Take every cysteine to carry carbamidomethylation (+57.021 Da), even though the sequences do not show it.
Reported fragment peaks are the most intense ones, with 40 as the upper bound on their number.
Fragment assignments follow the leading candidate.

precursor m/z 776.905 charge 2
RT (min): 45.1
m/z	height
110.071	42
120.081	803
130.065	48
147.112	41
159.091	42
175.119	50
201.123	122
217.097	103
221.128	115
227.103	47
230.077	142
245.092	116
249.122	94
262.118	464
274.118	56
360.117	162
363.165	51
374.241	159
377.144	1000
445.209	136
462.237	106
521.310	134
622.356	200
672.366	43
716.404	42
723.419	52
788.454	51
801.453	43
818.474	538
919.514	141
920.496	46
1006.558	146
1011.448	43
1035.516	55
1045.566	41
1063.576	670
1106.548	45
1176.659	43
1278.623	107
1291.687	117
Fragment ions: y1 +K (147.112), y3 +NL (374.241), y4 +F (521.310), y5 +T (622.356), y7 +PV (818.474), y8 +T (919.514), y9 +S (1006.558), y10 +G (1063.576), y11 +I (1176.659), y12 +D (1291.687), b2 +FN (262.118), b3 +D (377.144), y7-NH3 (801.453), y10-H2O (1045.566), b2-NH3 (245.092), b3-NH3 (360.117), internal VT (201.123), internal TF-CO (221.128), internal ND (230.077), internal TF (249.122), internal TFN (363.165), internal VTFN (462.237), internal PVTFNL (672.366), F immonium (120.081)
ID: FNDIGSTPVTFNLK
Reliability: 99%
Other candidates: none in contention
Formula: C71H109N17O22
Calculated mass: 1551.7933 Da
Explained intensity: 85%
Backbone bonds with an ion: 10 of 13
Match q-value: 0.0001
From protein: Transmembrane protein (TGGT1_220890, A0A125YXQ8)
Location: 306-319
Species: Toxoplasma gondii
Residues the ladder does not order: F1-N2, P8-V9, N12-L13

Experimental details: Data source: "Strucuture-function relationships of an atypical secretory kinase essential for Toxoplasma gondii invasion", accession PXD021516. Biological source: Toxoplasma gondii GT1. For digestion, trypsin was used. Source instrument: Q Exactive Plus.